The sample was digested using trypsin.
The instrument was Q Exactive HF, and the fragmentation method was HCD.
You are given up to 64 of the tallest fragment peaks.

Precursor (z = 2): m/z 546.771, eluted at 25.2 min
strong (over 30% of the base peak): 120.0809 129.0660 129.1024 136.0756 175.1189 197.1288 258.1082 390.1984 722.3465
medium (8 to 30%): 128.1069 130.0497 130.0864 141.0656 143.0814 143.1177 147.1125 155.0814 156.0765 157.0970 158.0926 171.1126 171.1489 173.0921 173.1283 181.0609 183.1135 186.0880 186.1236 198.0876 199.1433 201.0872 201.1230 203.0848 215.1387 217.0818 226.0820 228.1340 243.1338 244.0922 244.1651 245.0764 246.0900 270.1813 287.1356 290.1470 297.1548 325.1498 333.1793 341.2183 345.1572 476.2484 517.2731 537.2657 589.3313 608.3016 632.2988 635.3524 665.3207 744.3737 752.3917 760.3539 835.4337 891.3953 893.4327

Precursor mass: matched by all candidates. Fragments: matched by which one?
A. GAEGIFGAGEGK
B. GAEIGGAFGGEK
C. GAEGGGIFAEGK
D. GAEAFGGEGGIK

Best fit: B
How many b and y ions match? 9 for A, 11 for B, 6 for C and 4 for D.

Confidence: very high
Peak assignments:
722.3465  y8
129.0660  b2
129.1024  y1-H2O
258.1082  b3
120.0809  immonium F
390.1984  y4
665.3207  y7
147.1125  y1
130.0864  y1-NH3
537.2657  y5
835.4337  y9
228.1340  int(IGG)
244.0922  int(GGE)
333.1793  y3
226.0820  int(GGE-H2O)
760.3539  b9
186.0880  int(GGA)
608.3016  y6